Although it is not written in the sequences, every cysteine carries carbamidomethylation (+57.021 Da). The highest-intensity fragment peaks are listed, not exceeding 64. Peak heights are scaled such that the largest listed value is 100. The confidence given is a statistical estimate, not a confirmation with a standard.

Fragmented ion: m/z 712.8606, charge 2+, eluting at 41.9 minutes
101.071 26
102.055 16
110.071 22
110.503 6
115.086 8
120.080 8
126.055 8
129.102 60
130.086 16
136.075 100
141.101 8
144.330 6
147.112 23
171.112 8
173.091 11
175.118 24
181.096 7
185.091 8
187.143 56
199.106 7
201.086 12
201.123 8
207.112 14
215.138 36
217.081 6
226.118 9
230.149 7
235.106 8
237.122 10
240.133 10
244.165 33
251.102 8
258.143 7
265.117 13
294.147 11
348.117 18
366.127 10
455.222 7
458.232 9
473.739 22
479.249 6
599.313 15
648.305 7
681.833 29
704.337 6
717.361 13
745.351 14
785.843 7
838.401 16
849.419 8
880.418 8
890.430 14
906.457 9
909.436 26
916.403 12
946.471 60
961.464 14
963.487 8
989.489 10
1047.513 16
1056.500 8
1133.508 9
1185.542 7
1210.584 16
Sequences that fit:
* TLYTPSSTVHYR, probability 90%
PTMs: none; Bonds covered: 5 of 11; Precursor neutral mass: 1423.707 Da
Peak annotations:
- y(1)+, 175.118
- y(7)+, 849.419
- y(8)+, 946.471
- y(8)++, 473.739
- y(9)+, 1047.513
- y(10)+, 1210.584
- b(2)+, 215.138
- b(4)+, 479.249
- a(2)+, 187.143
- immonium H, 110.071
- immonium Y, 136.075

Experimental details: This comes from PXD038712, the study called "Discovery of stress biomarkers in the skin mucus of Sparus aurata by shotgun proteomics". The sample analysed here came from Sparus aurata. Conditions of this sample: material: skin mucus; treatment: hypoxia. Digest: trypsin. Instrument: Q Exactive.